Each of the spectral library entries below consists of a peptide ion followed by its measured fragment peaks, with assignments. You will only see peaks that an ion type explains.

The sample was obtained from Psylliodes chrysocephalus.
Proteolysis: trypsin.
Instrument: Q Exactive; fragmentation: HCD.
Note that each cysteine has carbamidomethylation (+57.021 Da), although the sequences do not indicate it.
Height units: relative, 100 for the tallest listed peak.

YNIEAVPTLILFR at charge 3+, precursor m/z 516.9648
120.081: 13 <immonium F>
136.076: 100 <immonium Y>
143.118: 7 <int(AV-CO)>
171.113: 27 <int(AV)>
175.119: 28 <y1>
181.097: 18 <int(PT-H2O)>
199.107: 48 <int(PT)>
199.180: 16 <int(LI-CO)>
200.140: 18 <int(NI-CO)>
201.087: 18 <int(EA)>
215.139: 8 <int(TL)>
227.175: 9 <int(LI)>
228.134: 17 <int(NI)>
243.134: 24 <int(IE)>
250.118: 10 <a2>
261.087: 18 <b2-NH3>
278.114: 69 <b2>
294.180: 8 <int(PTL-H2O)>
300.154: 9 <int(EAV)>
305.159: 13 <y2-NH3>
312.190: 8 <int(PTL)>
314.170: 33 <int(IEA)>
322.187: 34 <y2>
357.175: 10 <int(NIE)>
374.170: 9 <b3-NH3>
391.194: 13 <b3>
413.237: 7 <int(IEAV)>
421.267: 10 <y7-H2O²⁺>
428.214: 16 <int(NIEA)>
430.273: 51 <y7²⁺>
435.271: 82 <y3>
520.239: 8 <b4>
548.356: 86 <y4>
563.279: 9 <a5>
574.251: 13 <b5-NH3>
591.278: 26 <b5>
661.440: 66 <y5>
673.317: 14 <b6-NH3>
690.344: 24 <b6>
762.490: 50 <y6>
841.529: 55 <y7-H2O>
859.541: 59 <y7>
1011.628: 8 <y9-H2O>
Estimated probability: 99%

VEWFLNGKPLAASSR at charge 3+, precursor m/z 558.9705
120.081: 28 <immonium F>
159.092: 48 <immonium W>
175.119: 6 <y1>
201.123: 73 <a2>
229.118: 39 <b2>
300.169: 11 <int(NGK)>
351.201: 14 <y7²⁺>
420.220: 9 <y4>
491.258: 15 <y5>
500.781: 12 <y10²⁺>
557.321: 25 <y11²⁺>
604.339: 8 <y6>
630.855: 26 <y12²⁺>
701.394: 100 <y7>
715.386: 7 <y13-NH3²⁺>
723.897: 29 <y13²⁺>
788.415: 11 <y14²⁺>
886.513: 11 <y9>
1000.551: 15 <y10>
1113.634: 8 <y11>
Estimated probability: 99%

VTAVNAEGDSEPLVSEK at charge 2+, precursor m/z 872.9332
130.087: 3 <y1-NH3>
143.118: 11 <int(AV-CO)>
147.113: 8 <y1>
158.093: 3 <int(NA-CO)>
171.113: 6 <int(AV)>
173.092: 6 <int(TA)>
173.128: 12 <a2>
183.113: 35 <b2-H2O>
186.088: 8 <int(NA)>
201.124: 18 <b2>
214.118: 10 <int(VN)>
254.150: 100 <b3-H2O>
272.160: 48 <b3>
276.156: 6 <y2>
285.156: 17 <int(AVN)>
315.129: 9 <int(NAE)>
343.234: 32 <a4>
356.193: 6 <int(AVNA)>
363.187: 63 <y3>
371.230: 24 <b4>
386.205: 10 <int(TAVN)>
462.254: 19 <y4>
468.248: 14 <b5-NH3>
485.269: 8 <b5>
526.289: 3 <int(PLVSE)>
538.300: 3 <b6-H2O>
539.282: 12 <b6-NH3>
556.314: 10 <b6>
586.284: 6 <y11-H2O²⁺>
668.330: 3 <b7-NH3>
672.392: 74 <y6>
801.438: 8 <y7>
863.927: 3 <prec-H2O²⁺>
888.466: 26 <y8>
1003.498: 14 <y9>
1042.506: 3 <y10-H2O>
1055.465: 3 <b11-H2O>
1060.516: 82 <y10>
1171.539: 11 <y11-H2O>
1189.558: 62 <y11>
1260.596: 50 <y12>
1356.619: 3 <y13-H2O>
1357.609: 9 <y13-NH3>
1374.641: 75 <y13>
1473.702: 11 <y14>
1544.741: 7 <y15>
Estimated probability: 99%

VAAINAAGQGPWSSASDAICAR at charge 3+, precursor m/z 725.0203
159.092: 19 <immonium W>
171.113: 27 <b2>
175.119: 13 <y1>
186.087: 9 <int(NA)>
242.150: 44 <b3>
256.143: 14 <int(PW-CO)>
284.140: 11 <int(PW)>
299.171: 10 <int(AIN)>
327.239: 15 <a4>
355.235: 10 <b4>
370.209: 7 <int(AAIN)>
406.186: 34 <y3>
519.272: 28 <y4>
523.290: 10 <b6-NH3>
540.315: 14 <b6>
590.309: 45 <y5>
594.330: 8 <b7-NH3>
660.804: 9 <y12²⁺>
705.334: 39 <y6>
792.367: 100 <y7>
796.432: 12 <b9>
853.449: 25 <b10>
863.404: 52 <y8>
950.435: 53 <y9>
1037.471: 49 <y10>
1223.550: 9 <y11>
Estimated probability: 99%

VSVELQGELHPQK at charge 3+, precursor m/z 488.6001
101.072: 8 <immonium Q>
102.055: 7 <immonium E>
110.072: 11 <immonium H>
129.102: 20 <y1-H2O>
130.086: 12 <y1-NH3>
147.113: 24 <y1>
159.113: 100 <a2>
169.097: 9 <b2-H2O>
187.107: 83 <b2>
201.123: 42 <int(VE-CO)>
215.139: 29 <int(EL-CO)>
225.123: 12 <int(EL-H2O)>
226.119: 20 <int(PQ)>
229.118: 50 <int(VE)>
242.150: 17 <int(LQ)>
243.134: 9 <int(EL)>
268.164: 16 <b3-H2O>
316.149: 35 <int(SVE)>
353.180: 9 <int(ELQ-H2O)>
371.193: 5 <int(ELQ)>
372.224: 79 <y3>
404.718: 5 <y7²⁺>
429.232: 11 <int(SVEL)>
437.214: 10 <int(GELH)>
459.742: 11 <y8-H2O²⁺>
460.238: 24 <y8-NH3²⁺>
468.747: 9 <y8²⁺>
509.281: 16 <y4>
525.292: 32 <y9²⁺>
580.806: 16 <y10-H2O²⁺>
581.308: 18 <y10-H2O²⁺ 13C>
589.808: 21 <y10²⁺>
622.365: 13 <y5>
639.346: 8 <y11²⁺>
682.863: 20 <y12²⁺>
808.429: 75 <y7>
919.468: 23 <y8-NH3>
936.493: 21 <y8>
1049.570: 23 <y9>
1178.616: 5 <y10>
Estimated probability: 99%